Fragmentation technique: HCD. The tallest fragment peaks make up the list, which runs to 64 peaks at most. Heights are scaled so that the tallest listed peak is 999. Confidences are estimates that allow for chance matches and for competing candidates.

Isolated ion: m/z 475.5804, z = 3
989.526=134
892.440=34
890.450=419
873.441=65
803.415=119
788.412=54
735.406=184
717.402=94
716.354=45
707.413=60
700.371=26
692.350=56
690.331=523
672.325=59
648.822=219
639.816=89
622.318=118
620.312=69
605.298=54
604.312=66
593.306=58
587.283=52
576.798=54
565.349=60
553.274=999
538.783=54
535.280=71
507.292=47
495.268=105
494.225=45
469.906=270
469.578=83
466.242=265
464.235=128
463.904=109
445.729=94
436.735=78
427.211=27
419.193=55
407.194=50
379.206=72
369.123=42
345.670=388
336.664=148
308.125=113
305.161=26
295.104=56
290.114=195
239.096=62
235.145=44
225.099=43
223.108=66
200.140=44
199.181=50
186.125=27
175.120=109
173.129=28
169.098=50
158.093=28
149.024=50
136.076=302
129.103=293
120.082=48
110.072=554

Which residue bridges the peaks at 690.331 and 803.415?
That is a gap of 113.084, so it matches leucine or isoleucine (L/I) (residue mass 113.084).

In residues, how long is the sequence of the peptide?
13 amino acid residues.

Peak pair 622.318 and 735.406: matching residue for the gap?
A difference of 113.088 is observed; it matches leucine or isoleucine (L/I), residue mass 113.084.

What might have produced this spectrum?
KGSYVSIHSSGFR - very high, 99%

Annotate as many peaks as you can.
ion	m/z
imm. H	110.072
imm. F	120.082
imm. Y	136.076
y1-NH3	158.093
b2-NH3	169.098
y1	175.120
b2	186.125
internal HS	225.099
internal GSY-H2O	290.114
y2-NH3	305.161
internal GSY	308.125
y6-H2O++	336.664
y6++	345.670
y3	379.206
internal GSYV	407.194
b4-NH3	419.193
b8++	436.735
y8++	445.729
y4	466.242
prec-H2O+++	469.578
prec-NH3+++	469.906
y9++	495.268
y5	553.274
y10++	576.798
b6-H2O	604.312
b6-NH3	605.298
y11++	620.312
b6	622.318
y12-H2O++	639.816
y12++	648.822
y6-H2O	672.325
y6	690.331
a7	707.413
b7-H2O	717.402
b7	735.406
y7	803.415
y8	890.450
y9	989.526

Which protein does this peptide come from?
ATP-dependent RNA helicase DDX39A (DDX39A, O00148), residues 35 to 47 (other genes whose proteins hold it: 1).

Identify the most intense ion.
m/z 553.274 represents y5, namely the last 5 residues (SSGFR), charge 1+.

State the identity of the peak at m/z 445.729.
Peak at m/z 445.729, assigned y8++: the last 8 residues (SIHSSGFR), charge 2+.